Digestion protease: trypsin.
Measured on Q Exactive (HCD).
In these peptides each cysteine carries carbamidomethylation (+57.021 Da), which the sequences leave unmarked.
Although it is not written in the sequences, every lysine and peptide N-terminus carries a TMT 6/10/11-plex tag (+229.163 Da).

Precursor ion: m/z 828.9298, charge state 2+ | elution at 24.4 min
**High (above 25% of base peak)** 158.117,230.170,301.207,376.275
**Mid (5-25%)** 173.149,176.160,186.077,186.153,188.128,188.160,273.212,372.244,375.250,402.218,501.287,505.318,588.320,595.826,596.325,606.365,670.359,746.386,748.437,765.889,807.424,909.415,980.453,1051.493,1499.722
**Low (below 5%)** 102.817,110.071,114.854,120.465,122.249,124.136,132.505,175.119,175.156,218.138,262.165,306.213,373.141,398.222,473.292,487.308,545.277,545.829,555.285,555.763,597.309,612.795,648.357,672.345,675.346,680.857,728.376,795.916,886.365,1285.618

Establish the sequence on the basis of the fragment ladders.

The precursor appears at m/z 828.9298 with charge 2+; its neutral mass is 1655.845 Da.

y series, read from the C-terminus, beginning at water plus a proton (19.018):
y1 376.275: +357.257 = K(+229.16)
y2 505.318: +129.043 = E
y3 606.365: +101.047 = T
y5 748.437: +142.072 = a gap consistent with A + A
y? 1285.618: +537.181 = residues left unassigned
Intact peptide (MH+) less the final y ion: 371.23 = a gap consistent with A + A, after taking off the terminal +229.16

Beginning at a proton (1.007), read the b ions from the N-terminus:
b1 301.207: +300.200 = A with the terminal +229.16
b2 372.244: +71.037 = A
b3 501.287: +129.043 = E
b4 588.320: +87.033 = S
b5 675.346: +87.026 = S
b6 746.386: +71.040 = A
b7 909.415: +163.029 = M(+31.99)
b8 980.453: +71.038 = A
b9 1051.493: +71.040 = A
What remains between the final b ion and the whole peptide (MH+, less water)? 587.35 = residues left unassigned

Matched peptide: AAESSAM(+31.99)AATEK. Calculated mass: 1655.844 Da.

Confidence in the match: 0.90
Explained peaks: 230.170 is whole tag | 273.212 is a1 | 301.207 is b1 | 372.244 is b2 | 376.275 is y1 | 473.292 is a3 | 487.308 is y2-H2O | 501.287 is b3 | 505.318 is y2 | 588.320 is b4 | 606.365 is y3 | 675.346 is b5 | 728.376 is b6-H2O | 746.386 is b6 | 748.437 is y5 | 909.415 is b7 | 980.453 is b8 | 1051.493 is b9 | 1285.618 is y10